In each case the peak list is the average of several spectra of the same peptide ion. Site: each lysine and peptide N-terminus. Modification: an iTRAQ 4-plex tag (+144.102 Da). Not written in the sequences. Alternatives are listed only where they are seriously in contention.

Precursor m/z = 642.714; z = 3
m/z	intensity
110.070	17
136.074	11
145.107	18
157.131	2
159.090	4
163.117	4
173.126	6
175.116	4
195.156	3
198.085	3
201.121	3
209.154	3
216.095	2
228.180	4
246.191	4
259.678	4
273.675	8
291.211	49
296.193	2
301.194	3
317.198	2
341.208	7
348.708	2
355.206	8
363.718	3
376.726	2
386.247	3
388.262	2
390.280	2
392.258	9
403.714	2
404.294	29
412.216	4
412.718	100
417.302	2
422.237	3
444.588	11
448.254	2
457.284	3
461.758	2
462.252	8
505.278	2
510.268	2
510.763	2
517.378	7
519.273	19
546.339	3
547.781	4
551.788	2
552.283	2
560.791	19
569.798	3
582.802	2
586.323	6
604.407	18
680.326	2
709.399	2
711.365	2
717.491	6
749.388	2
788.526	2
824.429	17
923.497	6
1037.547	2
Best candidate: KEYDVNTAISLLK, 99%
Mods: only the fixed ones; Chemical formula: C79[13C]9H148N19[15N]3O25; Share of listed intensity explained: 73%; Residues the ladder does not order: none
Ions assigned: Y immonium (136.074) | intact tag (145.107) | internal IS-CO (173.126) | internal NT-H2O (198.085) | internal IS (201.121) | b1++ (209.154) | internal NT (216.095) | b2++ (273.675) | y1 (291.211) | b3++ (355.206) | b4-H2O++ (403.714) | y2 (404.294) | b4++ (412.718) | b1 (417.302) | b5++ (462.252) | b6-H2O++ (510.268) | b6-NH3++ (510.763) | y3 (517.378) | b6++ (519.273) | b2 (546.339) | b7-H2O++ (560.791) | b7++ (569.798) | y4 (604.407) | b3 (709.399) | y5 (717.491) | y6 (788.526) | b4 (824.429) | b5 (923.497) | b6 (1037.547)

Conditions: Sample source (organism): Arabidopsis thaliana. Acquired with HCD fragmentation.